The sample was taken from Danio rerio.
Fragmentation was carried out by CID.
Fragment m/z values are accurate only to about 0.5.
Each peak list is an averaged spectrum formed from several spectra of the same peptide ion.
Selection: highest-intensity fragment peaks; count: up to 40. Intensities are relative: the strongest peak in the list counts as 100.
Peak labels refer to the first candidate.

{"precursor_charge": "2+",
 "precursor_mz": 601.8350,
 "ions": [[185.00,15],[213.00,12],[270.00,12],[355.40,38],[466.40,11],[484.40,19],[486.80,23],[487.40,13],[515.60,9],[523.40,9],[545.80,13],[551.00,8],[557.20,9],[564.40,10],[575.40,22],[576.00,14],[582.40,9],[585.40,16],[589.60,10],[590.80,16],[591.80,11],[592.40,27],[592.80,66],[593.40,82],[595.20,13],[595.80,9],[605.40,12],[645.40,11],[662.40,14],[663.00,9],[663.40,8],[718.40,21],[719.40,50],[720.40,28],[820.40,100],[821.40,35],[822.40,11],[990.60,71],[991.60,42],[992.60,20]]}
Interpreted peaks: a4 355.40, b5-18 466.40, b5 484.40, b6-18 523.40, y5 575.40, parent-18(2+) 592.80, y6-17 645.40, y6 662.40, y7 719.40, y7+i 720.40, y8 820.40, y8+i 821.40, y10 990.60, y10+i 991.60
Proposed peptide: LVGLTGSAEEVK (0.99)
PTMs: none | Formula: C52H91N13O19 | Calculated monoisotopic mass: 1201.6554 Da | From protein: Protein SCO2 homolog, mitochondrial (sco2, Q5RH02) | Residues: 200-211